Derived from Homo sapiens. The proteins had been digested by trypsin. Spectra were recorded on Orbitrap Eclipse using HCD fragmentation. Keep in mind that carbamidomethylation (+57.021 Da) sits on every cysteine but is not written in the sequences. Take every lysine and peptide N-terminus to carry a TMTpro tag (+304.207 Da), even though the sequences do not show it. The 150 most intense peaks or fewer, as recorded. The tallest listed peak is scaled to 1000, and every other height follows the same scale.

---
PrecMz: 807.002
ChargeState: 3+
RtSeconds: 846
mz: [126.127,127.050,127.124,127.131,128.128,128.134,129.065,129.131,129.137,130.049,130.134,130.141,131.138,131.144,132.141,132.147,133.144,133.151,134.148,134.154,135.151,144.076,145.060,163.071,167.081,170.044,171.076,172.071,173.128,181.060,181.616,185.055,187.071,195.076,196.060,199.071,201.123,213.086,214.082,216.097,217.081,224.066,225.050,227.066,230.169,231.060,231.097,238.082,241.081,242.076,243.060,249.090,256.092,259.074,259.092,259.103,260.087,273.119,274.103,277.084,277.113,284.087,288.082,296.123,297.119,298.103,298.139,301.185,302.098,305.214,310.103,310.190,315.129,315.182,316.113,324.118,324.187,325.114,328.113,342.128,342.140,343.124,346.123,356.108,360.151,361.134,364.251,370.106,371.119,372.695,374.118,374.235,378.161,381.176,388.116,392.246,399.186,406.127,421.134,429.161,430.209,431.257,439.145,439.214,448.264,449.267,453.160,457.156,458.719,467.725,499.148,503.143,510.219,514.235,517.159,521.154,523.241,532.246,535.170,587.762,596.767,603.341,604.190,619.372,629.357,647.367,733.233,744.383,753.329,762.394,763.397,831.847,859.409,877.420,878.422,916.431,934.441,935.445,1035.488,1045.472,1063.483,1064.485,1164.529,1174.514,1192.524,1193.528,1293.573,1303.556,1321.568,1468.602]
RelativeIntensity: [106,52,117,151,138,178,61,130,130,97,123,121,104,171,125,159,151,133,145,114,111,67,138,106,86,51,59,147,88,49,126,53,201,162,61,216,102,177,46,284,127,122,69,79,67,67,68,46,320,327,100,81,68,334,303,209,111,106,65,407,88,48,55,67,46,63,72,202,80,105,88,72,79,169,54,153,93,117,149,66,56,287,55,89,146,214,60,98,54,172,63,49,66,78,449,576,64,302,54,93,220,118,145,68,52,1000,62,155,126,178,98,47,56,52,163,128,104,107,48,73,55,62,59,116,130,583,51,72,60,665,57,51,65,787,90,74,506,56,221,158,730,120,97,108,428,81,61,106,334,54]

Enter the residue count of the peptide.
20 amino acid residues.

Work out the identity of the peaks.
126.127 reporter, 127.124 reporter, 127.131 reporter, 128.128 reporter, 128.134 reporter, 129.131 reporter, 129.137 reporter, 130.134 reporter, 130.141 reporter, 131.138 reporter, 131.144 reporter, 132.141 reporter, 132.147 reporter, 133.144 reporter, 133.151 reporter, 134.148 reporter, 134.154 reporter, 135.151 reporter, 144.076 int NG-CO, 145.060 y2-H2O, 163.071 y2, 172.071 int NG, 173.128 int TV-CO, 187.071 int GE, 199.071 int TD-H2O, 201.123 int TV, 216.097 int TN, 217.081 int TD, 231.060 int DD, 231.097 int EE-CO, 241.081 int EE-H2O, 249.090 int EM(ox)-CO, 259.074 int EM(ox)-H2O, 259.092 int EE, 259.103 y3-H2O, 260.087 y3-NH3, 273.119 int TNG, 277.084 int EM(ox), 277.113 y3, 284.087 int DGE-H2O, 288.082 int DDG, 298.103 int GEE-H2O, 302.098 int DGE, 305.214 cleaved tag, 316.113 int GEE, 328.113 int EDT-H2O, 346.123 int EDT, 356.108 int EED-H2O, 360.151 y4-H2O, 361.134 y4-NH3, 364.251 a1, 374.118 int EED, 378.161 y4, 388.116 int EEM(ox)-H2O, 392.246 b1, 406.127 int EEM(ox), 429.161 int PTDD, 431.257 b2-H2O, 449.267 b2, 521.154 int M(ox)EED, 535.170 int EEEM(ox), 619.372 a4, 629.357 b4-H2O, 647.367 b4, 744.383 b5-H2O, 762.394 b5, 763.397 b5 isotope, 859.409 b6-H2O, 877.420 b6, 878.422 b6 isotope, 916.431 b7-H2O, 934.441 b7, 935.445 b7 isotope, 1035.488 a8, 1045.472 b8-H2O, 1063.483 b8, 1064.485 b8 isotope, 1164.529 a9, 1174.514 b9-H2O, 1192.524 b9, 1193.528 b9 isotope, 1293.573 a10, 1303.556 b10-H2O, 1321.568 b10, 1468.602 b11

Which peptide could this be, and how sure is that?
SGPTDDGEEEM(ox)EEDTVTNGS
ID confidence: 0.99

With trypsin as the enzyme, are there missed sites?
Zero.

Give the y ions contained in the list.
y2, y3 and y4.

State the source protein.
U2 small nuclear ribonucleoprotein A' (SNRPA1, P09661), residues 236 to 255.

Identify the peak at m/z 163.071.
m/z 163.071: y2, the last 2 residues (GS), charge 1+.